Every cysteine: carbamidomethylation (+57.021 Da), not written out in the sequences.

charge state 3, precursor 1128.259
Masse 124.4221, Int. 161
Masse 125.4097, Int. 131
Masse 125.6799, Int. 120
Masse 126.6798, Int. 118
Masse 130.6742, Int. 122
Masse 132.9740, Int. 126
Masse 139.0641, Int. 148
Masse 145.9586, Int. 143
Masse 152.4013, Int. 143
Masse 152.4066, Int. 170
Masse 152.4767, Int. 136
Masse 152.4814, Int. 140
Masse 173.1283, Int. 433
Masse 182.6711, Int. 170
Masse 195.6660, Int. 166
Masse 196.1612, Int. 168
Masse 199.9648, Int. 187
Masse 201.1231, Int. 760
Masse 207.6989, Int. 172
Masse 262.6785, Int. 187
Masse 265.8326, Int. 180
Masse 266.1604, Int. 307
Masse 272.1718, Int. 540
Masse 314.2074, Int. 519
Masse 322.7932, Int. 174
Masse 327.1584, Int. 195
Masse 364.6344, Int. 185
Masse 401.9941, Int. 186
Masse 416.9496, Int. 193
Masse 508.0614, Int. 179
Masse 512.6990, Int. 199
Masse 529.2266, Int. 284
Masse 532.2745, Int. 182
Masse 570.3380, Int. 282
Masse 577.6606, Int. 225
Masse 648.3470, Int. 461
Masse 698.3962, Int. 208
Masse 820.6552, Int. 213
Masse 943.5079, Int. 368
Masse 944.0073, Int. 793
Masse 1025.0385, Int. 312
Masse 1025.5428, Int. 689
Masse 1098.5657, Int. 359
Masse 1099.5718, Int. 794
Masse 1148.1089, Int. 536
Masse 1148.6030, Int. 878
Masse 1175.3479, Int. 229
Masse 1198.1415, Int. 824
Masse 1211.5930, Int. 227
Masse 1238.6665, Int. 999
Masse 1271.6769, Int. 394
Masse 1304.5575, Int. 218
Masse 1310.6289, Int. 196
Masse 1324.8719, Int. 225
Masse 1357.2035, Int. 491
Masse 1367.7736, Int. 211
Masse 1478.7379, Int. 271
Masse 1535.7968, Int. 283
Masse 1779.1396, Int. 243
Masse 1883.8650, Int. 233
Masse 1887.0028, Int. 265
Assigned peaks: [(1238.6665, "y12"), (1148.6030, "y21 2+ 13C"), (944.0073, "y18 2+ 13C"), (201.1231, "b2"), (1025.5428, "y19 2+ 13C"), (1148.1089, "y21 2+"), (314.2074, "b3"), (1357.2035, "y25 2+"), (648.3470, "internal PGEVHK"), (173.1283, "a2"), (943.5079, "y18 2+"), (1098.5657, "y20 2+"), (1025.0385, "y19 2+"), (570.3380, "y5"), (1478.7379, "y27 2+"), (698.3962, "y7")]
ID: TVILNEGDFVVFYPGEVHKPLCAVGAPAQVR, probability 0.90
Mods: only the fixed ones; Chemical formula: C155H240N40O43S; Calculated monoisotopic mass: 3381.7544 Da; Bond coverage: 11 of 30; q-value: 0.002; Source protein: Toxin-antitoxin biofilm protein TabA (tabA, P0AF96); Taxon: Escherichia coli; Precursor neutral mass: 3381.755 Da; Residues whose order the peaks leave open: T1-V2, N5-E6, G7-V10, P14-K19, P20-V24, G25-A26, P27-R31

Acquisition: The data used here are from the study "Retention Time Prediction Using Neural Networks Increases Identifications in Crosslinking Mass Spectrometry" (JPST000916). Sampled organism(s): Escherichia coli. The study develops a neural network (xiRT) to predict chromatographic retention times of crosslinked peptides and uses them to rescore crosslink identifications. Data come from a DSS-crosslinked E. coli lysate separated by SEC, SCX, hSAX and reversed-phase chromatography, and from a crosslinked Fanconi anaemia monoubiquitin ligase complex separated by SCX and reversed phase. Sample details: material: Fanconi anaemia monoubiquitin ligase complex; extract: SCX fractionation; fraction: SCX 16. Cleavage enzyme: trypsin. The instrument in this experiment was Q Exactive.